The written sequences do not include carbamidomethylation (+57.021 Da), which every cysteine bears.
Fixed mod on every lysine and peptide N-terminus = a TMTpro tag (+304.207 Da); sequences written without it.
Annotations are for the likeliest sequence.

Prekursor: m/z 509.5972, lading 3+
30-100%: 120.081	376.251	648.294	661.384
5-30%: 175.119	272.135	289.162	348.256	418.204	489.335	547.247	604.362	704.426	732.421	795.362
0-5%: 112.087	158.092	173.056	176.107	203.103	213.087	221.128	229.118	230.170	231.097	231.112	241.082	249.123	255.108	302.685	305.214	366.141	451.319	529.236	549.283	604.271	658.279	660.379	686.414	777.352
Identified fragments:
175.12,y1
289.16,y2
418.20,y3
547.25,y4
648.29,y5
795.36,y6
376.25,b1
489.34,b2
604.36,b3
661.38,b4
732.42,b5
158.09,y1-NH3
272.14,y2-NH3
529.24,y4-H2O
777.35,y6-H2O
348.26,a1
704.43,a5
173.06,int DG
203.10,int TE-CO
213.09,int TE-H2O
221.13,int FT-CO
229.12,int LD
231.10,int TE
231.11,int FT-H2O
249.12,int FT
112.09,imm(R-NH3)
120.08,imm(F)
305.21,whole tag
Plausible peptides: {"ALDGAFTEENR": 0.99}
Elemental formula: C59[13C]7H104N16[15N]2O23; Mass error: +0.0 ppm; Share of listed intensity explained: 91%; Bonds covered: 10 of 10; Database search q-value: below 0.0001; Protein: Talin-1 (TLN1, Q9Y490); Observed mass: 1525.770 Da; Residues the ladder does not order: none

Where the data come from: Source organism: Homo sapiens. Proteins were cut into peptides with trypsin. Instrument used: Orbitrap Exploris 480. Fragmentation used: HCD.